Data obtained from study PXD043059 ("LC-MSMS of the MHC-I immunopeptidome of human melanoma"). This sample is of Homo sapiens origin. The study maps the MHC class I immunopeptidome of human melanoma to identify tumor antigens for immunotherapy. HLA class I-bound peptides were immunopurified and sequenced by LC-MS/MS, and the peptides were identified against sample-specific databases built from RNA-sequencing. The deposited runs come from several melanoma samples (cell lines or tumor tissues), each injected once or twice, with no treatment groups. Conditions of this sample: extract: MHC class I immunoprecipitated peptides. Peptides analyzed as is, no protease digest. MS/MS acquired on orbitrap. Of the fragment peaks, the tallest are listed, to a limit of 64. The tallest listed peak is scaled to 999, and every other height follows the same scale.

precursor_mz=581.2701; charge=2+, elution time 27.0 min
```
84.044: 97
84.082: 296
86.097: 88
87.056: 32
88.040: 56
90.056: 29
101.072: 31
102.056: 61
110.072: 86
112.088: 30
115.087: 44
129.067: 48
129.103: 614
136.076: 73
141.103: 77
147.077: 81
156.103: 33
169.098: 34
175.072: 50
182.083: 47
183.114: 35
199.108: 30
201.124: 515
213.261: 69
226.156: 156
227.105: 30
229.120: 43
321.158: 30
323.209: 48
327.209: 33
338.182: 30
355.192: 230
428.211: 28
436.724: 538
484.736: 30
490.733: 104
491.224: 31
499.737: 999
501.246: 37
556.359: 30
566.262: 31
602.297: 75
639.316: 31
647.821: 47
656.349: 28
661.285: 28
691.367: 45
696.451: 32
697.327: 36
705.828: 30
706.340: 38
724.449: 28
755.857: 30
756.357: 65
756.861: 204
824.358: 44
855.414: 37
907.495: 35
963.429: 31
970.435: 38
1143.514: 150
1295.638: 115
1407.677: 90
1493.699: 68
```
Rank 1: SSDNRTYRY (confident, 99%)
Mods: none
Molecular formula: C48H72N16O18
Calculated mass: 1160.5210 Da
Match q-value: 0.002
Organism: Homo sapiens
Peak identities: y1 at 182.08, y2 at 338.18, y3 at 501.25, y4 at 602.30, y6^2 at 436.72, b2 at 175.07, b6 at 661.29, b7 at 824.36, b8^2 at 490.73, y2-NH3 at 321.16, y6-NH3 at 855.41, y6-NH3^2 at 428.21, y7-NH3 at 970.44, b8-NH3 at 963.43, a2 at 147.08, imm(N) at 87.06, imm(D) at 88.04, imm(R-NH3) at 112.09, imm(Y) at 136.08